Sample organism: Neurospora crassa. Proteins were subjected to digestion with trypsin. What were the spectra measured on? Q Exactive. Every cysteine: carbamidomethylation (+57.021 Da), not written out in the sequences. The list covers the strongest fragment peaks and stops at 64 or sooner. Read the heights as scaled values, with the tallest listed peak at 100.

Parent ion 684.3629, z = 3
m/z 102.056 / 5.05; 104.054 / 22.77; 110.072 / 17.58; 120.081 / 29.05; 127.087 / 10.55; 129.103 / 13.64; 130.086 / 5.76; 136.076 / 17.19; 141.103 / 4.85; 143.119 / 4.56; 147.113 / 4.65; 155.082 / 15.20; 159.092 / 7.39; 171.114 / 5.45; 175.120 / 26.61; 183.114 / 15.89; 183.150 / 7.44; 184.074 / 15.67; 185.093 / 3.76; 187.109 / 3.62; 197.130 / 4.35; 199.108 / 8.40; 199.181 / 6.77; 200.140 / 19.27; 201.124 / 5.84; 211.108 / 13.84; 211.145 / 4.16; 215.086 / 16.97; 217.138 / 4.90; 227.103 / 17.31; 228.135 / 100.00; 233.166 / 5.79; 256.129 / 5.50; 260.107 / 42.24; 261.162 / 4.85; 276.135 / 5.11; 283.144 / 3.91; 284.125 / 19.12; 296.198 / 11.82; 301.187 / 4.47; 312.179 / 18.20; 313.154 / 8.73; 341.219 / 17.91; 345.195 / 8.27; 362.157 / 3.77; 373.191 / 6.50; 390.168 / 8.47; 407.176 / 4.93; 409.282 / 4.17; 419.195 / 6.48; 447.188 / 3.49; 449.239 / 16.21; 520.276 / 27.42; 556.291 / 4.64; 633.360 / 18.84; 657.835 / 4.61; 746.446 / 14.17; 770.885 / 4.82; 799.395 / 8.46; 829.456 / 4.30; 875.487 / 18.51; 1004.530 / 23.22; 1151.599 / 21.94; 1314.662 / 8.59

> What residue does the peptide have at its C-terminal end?
That is arginine (R).

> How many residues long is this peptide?
17 amino acid residues.

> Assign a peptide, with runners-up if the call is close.
1) INILGPEYFEELLAHHR - almost certain, 99%

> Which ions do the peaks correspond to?
228.135 -> b2, 120.081 -> imm F, 520.276 -> y4, 175.120 -> y1, 1004.530 -> y8, 1151.599 -> y9, 200.140 -> a2, 284.125 -> internal GPE, 633.360 -> y5, 875.487 -> y7, 312.179 -> y2, 341.219 -> b3, 110.072 -> imm H, 227.103 -> internal PE, 136.076 -> imm Y, 449.239 -> y3, 155.082 -> internal GP, 746.446 -> y6, 211.108 -> b2-NH3, 127.087 -> internal GP-CO, 1314.662 -> y10, 390.168 -> internal PEY, 799.395 -> y13(2+), 199.108 -> internal PE-CO, 171.114 -> internal LG, 102.056 -> imm E, 770.885 -> y12(2+), 657.835 -> y10(2+), 143.119 -> internal LG-CO, 447.188 -> internal GPEY

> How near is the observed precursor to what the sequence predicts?
theoretical_mz=684.3618; error=+1.6 ppm.

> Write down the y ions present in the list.
y1, y2, y3, y4, y5, y6, y7, y8, y9, y10, y12 and y13.